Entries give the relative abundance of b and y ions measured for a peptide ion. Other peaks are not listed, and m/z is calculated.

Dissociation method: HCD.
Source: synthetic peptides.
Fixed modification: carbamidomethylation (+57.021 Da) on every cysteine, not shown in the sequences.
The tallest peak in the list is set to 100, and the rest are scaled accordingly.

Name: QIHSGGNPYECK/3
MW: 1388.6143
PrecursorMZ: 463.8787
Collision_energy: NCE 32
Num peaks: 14
147.11 13 y1
307.14 65 y2
348.65 100 y5(2+)
379.21 15 b3
396.19 1 b8(2+)
436.19 33 y3
466.24 3 b4
523.26 3 b5
580.28 19 b6
599.25 81 y4
631.29 7 y11(2+)
694.33 34 b7
696.30 59 y5
1011.42 2 y9

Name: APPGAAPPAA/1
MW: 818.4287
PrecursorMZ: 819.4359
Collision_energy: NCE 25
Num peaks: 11
169.10 2 b2
258.14 2 y3
323.17 1 b4
355.20 100 y4
394.21 6 b5
426.23 8 y5
465.25 32 b6
562.30 9 b7
651.35 7 y8
730.39 6 b9
748.40 8 y9

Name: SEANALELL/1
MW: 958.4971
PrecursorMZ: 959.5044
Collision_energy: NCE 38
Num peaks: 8
132.10 8 y1
217.08 100 b2
245.19 13 y2
288.12 56 b3
402.16 35 b4
473.20 90 b5
586.28 8 b6
715.33 2 b7

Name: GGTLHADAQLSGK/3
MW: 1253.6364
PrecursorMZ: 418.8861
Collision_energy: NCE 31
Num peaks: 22
115.05 18 b2
146.09 1 y3(2+)
147.11 25 y1
202.63 4 y4(2+)
204.13 49 y2
216.10 6 b3
291.17 100 y3
404.25 69 y4
463.74 46 y9(2+)
466.24 7 b5
520.28 8 y10(2+)
532.31 9 y5
537.28 5 b6
570.80 7 y11(2+)
599.31 4 y12(2+)
603.35 13 y6
652.30 14 b7
718.37 12 y7
723.34 16 b8
789.41 24 y8
851.40 8 b9
926.47 8 y9

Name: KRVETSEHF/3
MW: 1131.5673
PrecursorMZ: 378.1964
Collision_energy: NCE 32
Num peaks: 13
166.09 59 y1
285.20 5 b2
303.15 100 y2
432.19 15 y3
484.25 6 b8(2+)
502.74 19 y8(2+)
513.31 9 b4
519.22 35 y4
614.36 4 b5
620.27 21 y5
701.39 6 b6
749.31 6 y6
830.44 15 b7

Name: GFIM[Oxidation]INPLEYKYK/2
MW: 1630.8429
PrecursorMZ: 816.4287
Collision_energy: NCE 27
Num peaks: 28
147.11 14 y1
205.10 32 b2
310.18 37 y2
318.18 70 b3
438.27 24 y3
465.22 87 b4
527.78 3 y8(2+)
578.30 25 b5
584.32 3 y9(2+)
601.33 41 y4
657.84 40 y10(2+)
692.34 12 b6
714.38 50 y11(2+)
730.38 18 y5
743.38 1 b12(2+)
787.92 4 y12(2+)
789.40 2 b7
843.46 5 y6
902.48 3 b8
940.51 100 y7
1031.52 7 b9
1054.56 86 y8
1167.64 50 y9
1194.59 3 b10
1314.68 27 y10
1322.68 2 b11
1427.76 3 y11
1485.74 3 b12

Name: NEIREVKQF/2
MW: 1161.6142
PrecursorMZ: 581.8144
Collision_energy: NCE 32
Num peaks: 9
166.09 9 y1
244.09 14 b2
294.14 11 y2
422.24 8 y3
499.27 58 b8(2+)
642.32 15 b5
741.39 32 b6
869.48 100 b7
919.54 9 y7

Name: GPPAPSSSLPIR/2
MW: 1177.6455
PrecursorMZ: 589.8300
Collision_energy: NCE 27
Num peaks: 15
155.08 35 b2
252.13 25 b3
323.17 38 b4
385.26 4 y3
420.22 1 b5
428.75 9 y8(2+)
512.79 6 y10(2+)
561.32 12 y11(2+)
585.37 2 y5
672.40 2 y6
759.44 3 y7
794.40 2 b9
856.49 100 y8
927.53 14 y9
1024.58 79 y10

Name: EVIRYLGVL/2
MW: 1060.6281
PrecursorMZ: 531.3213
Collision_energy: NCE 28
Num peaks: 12
132.10 59 y1
229.12 7 b2
231.17 12 y2
288.19 3 y3
416.24 5 b7(2+)
498.30 4 b4
661.37 5 b5
720.44 11 y6
774.45 22 b6
831.47 100 b7
833.52 32 y7
930.54 81 b8

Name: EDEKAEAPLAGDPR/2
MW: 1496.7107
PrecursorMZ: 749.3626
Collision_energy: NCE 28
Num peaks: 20
175.12 4 y1
245.08 3 b2
272.17 100 y2
374.12 3 b3
444.22 2 y4
502.21 4 b4
515.26 2 y5
562.81 3 y11(2+)
573.25 7 b5
627.33 6 y12(2+)
684.84 1 y13(2+)
702.29 7 b6
725.39 23 y7
773.33 11 b7
796.43 13 y8
925.47 14 y9
996.51 21 y10
1054.51 2 b10
1111.53 2 b11
1226.55 22 b12

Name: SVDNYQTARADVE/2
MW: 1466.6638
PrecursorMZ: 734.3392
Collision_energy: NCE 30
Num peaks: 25
148.06 35 y1
187.11 72 b2
247.13 34 y2
302.13 29 b3
362.16 2 y3
416.18 21 b4
433.19 3 y4
518.25 9 b9(2+)
526.75 3 y9(2+)
553.76 1 b10(2+)
579.24 31 b5
589.29 33 y5
611.28 13 b11(2+)
660.33 43 y6
660.81 2 b12(2+)
707.30 2 b6
761.38 94 y7
808.35 2 b7
889.44 100 y8
1052.50 42 y9
1106.52 6 b10
1166.54 23 y10
1221.55 29 b11
1281.57 62 y11
1320.62 4 b12

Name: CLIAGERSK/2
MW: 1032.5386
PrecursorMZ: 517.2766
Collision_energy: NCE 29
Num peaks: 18
147.11 8 y1
234.14 1 y2
274.12 77 b2
324.18 9 y6(2+)
380.72 24 y7(2+)
387.21 28 b3
390.25 5 y3
437.26 5 y8(2+)
458.24 4 b4
515.26 5 b5
519.29 3 y4
576.31 38 y5
644.31 10 b6
647.35 93 y6
760.43 100 y7
800.41 2 b7
873.52 6 y8
887.44 2 b8

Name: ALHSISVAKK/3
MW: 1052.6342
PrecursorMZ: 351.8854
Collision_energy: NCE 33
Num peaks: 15
147.11 100 y1
173.63 8 y3(2+)
185.13 6 b2
223.16 13 y4(2+)
275.21 59 y2
322.19 60 b3
346.24 98 y3
409.22 50 b4
435.26 9 y8(2+)
445.31 25 y4
522.30 9 b5
532.35 43 y5
609.34 10 b6
645.43 8 y6
732.46 17 y7